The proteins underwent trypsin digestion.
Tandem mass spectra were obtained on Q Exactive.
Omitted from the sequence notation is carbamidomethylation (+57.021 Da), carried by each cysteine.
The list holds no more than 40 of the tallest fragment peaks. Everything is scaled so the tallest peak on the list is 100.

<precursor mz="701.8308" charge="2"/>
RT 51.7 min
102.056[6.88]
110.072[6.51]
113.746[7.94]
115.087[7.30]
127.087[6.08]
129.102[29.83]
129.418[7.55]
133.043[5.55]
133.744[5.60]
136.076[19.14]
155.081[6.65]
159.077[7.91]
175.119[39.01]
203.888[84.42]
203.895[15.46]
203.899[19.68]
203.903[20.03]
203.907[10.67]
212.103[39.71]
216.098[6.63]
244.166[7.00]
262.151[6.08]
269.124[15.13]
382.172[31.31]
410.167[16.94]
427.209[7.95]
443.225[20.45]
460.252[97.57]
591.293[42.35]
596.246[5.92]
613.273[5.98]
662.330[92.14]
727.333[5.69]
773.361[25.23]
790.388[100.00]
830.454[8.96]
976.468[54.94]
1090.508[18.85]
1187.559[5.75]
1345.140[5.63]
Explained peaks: y1 at 175.119; y2 at 262.151; y4 at 460.252; y5 at 591.293; y6 at 662.330; y7 at 790.388; y8 at 976.468; y9 at 1090.508; y10 at 1187.559; b2 at 159.077; b3 at 216.098; b6 at 613.273; y4-17 at 443.225; y7-17 at 773.361; b5-17 at 410.167; b6-17 at 596.246; internal GP-28 at 127.087; internal GP at 155.081; internal PN at 212.103; internal GPN at 269.124
Best candidate: TGGPNWQAMPTSR (prob. 0.99)
Elemental formula: C59H91N19O19S
Calculated mass: 1401.6459 Da
Precursor error: +0.8 ppm
Share of listed intensity explained: 66%
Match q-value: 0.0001
Neutral mass: 1401.647 Da
Order taken from the database: T1-G2, P10-T11